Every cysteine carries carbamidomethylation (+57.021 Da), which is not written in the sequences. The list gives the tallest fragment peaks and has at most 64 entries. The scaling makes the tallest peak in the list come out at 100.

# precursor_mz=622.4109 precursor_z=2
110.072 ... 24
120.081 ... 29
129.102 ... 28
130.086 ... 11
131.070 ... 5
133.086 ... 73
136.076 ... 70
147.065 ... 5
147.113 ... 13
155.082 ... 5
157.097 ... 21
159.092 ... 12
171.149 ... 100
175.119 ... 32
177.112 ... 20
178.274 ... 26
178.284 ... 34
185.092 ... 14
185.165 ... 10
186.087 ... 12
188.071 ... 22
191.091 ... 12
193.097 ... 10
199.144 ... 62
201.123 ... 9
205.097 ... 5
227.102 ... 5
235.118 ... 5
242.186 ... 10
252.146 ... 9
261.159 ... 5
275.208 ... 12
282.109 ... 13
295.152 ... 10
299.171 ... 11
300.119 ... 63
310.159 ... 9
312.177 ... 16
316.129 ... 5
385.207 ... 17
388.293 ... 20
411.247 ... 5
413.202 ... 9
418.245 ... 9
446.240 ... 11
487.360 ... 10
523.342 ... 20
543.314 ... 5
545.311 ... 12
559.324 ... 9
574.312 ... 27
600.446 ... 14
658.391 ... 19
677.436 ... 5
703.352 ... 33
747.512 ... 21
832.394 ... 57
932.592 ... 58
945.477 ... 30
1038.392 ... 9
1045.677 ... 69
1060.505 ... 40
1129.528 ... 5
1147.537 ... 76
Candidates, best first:
- VVLGQFLVLKK, very high
Calculated monoisotopic mass: 1242.8064 Da
Precursor error: +0.7 ppm
Bond coverage: 8 of 10
Species: Mus musculus
Termini: one end was not made by the enzyme
Order taken from the database: G4-Q5
Assigned peaks: 147.113 y1; 275.208 y2; 388.293 y3; 487.360 y4; 600.446 y5; 747.512 y6; 932.592 y8; 1045.677 y9; 523.342 y9++; 199.144 b2; 129.102 y1-H2O; 130.086 y1-NH3; 171.149 a2; 299.171 internal LGQ; 446.240 internal LGQF; 120.081 Imm-F

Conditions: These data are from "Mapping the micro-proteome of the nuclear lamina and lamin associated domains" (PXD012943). The biological material was derived from Mus musculus. Enzymatic digestion was performed using trypsin. The instrument in this experiment was LTQ Orbitrap; ions were fragmented by HCD.